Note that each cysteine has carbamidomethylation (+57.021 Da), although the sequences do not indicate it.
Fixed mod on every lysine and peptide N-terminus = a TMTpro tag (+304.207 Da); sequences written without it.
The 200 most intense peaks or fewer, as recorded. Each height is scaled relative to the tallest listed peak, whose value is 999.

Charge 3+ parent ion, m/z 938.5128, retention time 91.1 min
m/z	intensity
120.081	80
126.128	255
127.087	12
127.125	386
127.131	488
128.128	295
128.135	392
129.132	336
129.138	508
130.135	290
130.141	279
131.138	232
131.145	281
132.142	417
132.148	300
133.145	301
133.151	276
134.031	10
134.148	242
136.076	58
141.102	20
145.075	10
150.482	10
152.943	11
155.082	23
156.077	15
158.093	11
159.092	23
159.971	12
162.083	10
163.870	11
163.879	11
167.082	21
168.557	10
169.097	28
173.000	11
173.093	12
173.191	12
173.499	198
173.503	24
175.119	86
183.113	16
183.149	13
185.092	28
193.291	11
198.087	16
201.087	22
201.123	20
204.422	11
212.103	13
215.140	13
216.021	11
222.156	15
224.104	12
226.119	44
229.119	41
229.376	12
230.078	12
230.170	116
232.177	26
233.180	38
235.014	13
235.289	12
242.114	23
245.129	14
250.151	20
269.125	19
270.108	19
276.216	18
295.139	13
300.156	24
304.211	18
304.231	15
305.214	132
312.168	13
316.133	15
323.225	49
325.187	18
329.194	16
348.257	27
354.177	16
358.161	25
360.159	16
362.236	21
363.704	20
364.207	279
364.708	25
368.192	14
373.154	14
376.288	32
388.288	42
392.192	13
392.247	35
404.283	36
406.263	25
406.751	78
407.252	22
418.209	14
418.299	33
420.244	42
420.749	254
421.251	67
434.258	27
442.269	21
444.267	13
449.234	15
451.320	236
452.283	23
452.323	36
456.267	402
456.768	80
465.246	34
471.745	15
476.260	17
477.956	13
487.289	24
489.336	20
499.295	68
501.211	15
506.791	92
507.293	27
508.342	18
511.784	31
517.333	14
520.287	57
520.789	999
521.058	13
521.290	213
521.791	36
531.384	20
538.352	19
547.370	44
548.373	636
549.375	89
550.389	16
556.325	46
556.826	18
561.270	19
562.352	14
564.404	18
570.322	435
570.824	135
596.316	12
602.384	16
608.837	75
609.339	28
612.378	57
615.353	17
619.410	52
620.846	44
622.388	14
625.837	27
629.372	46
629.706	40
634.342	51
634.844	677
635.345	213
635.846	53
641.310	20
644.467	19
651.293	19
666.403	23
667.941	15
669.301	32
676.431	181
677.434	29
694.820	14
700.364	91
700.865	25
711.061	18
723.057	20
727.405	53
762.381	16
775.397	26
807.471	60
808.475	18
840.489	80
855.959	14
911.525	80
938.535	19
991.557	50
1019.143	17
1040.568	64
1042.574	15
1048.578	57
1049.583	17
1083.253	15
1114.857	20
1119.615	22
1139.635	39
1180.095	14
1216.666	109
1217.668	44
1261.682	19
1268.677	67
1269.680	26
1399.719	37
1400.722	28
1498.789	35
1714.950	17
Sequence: GHIDLAEVEMVVPAGPSMGAPK
Assignment confidence: 0.99
PTMs: only the fixed ones; Formula: C112[13C]14H207N27[15N]4O36S2; Monoisotopic mass: 2812.5113 Da; Error: +1.9 ppm; Backbone bonds with an ion: 20 of 21; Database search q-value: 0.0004; Protein's organism: Rattus norvegicus; Precursor neutral mass: 2812.517 Da; Residues whose order the peaks leave open: P16-S17
Peak annotations:
520.789 → b7 2+
634.844 → b9 2+
548.373 → y2
129.138 → reporter
127.131 → reporter
570.322 → b8 2+
132.142 → reporter
456.267 → b6 2+
128.135 → reporter
127.125 → reporter
129.132 → reporter
133.145 → reporter
132.148 → reporter
128.128 → reporter
130.135 → reporter
131.145 → reporter
130.141 → reporter
364.207 → b4 2+
133.151 → reporter
126.128 → reporter
420.749 → b5 2+
134.148 → reporter
451.320 → y1
131.138 → reporter
521.290 → b7 2+ M+1
635.345 → b9 2+ M+1
676.431 → y4
570.824 → b8 2+ M+1
305.214 → intact tag
1216.666 → y10
700.364 → b10 2+
549.375 → y2 M+1
456.768 → b6 2+ M+1
911.525 → b6
840.489 → b5
608.837 → y10 2+
499.295 → b2
421.251 → b5 2+ M+1
1268.677 → b9
1040.568 → b7
807.471 → y5
1048.578 → y8
612.378 → b3
727.405 → b4
635.846 → b9 2+ M+2
619.410 → y3
991.557 → y7
226.119 → internal-PAG
1217.668 → y10 M+1
229.119 → internal-ID
1139.635 → b8
1399.719 → b10
521.791 → b7 2+ M+2
452.323 → y1 M+1
1498.789 → b11
511.784 → b7-H2O 2+
677.434 → y4 M+1
1400.722 → b10 M+1
169.097 → internal-PA
609.339 → y10 2+ M+1
185.092 → internal-PS
625.837 → b9-H2O 2+
1269.680 → b9 M+1
700.865 → b10 2+ M+1
364.708 → b4 2+ M+1
358.161 → internal-EVE
300.156 → internal-DLA
242.114 → internal-GPS
155.082 → internal-GP
201.087 → internal-AE
1119.615 → y9
167.082 → internal-PS-H2O
362.236 → b1
141.102 → internal-PA-CO
201.123 → internal-ID-CO
250.151 → b2 2+
808.475 → y5 M+1
325.187 → internal-VPAG
1049.583 → y8 M+1
360.159 → internal-VEM
602.384 → y3-NH3
316.133 → internal-PSM
373.154 → internal-GPSM
173.093 → internal-AE-CO
224.104 → internal-GPS-H2O
127.087 → internal-GP-CO

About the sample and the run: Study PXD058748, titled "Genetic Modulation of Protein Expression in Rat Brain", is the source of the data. The sample is from Rattus norvegicus. Sample conditions: material: whole brain. Proteins were subjected to digestion with trypsin. The instrument was Orbitrap Fusion, and the fragmentation method was HCD.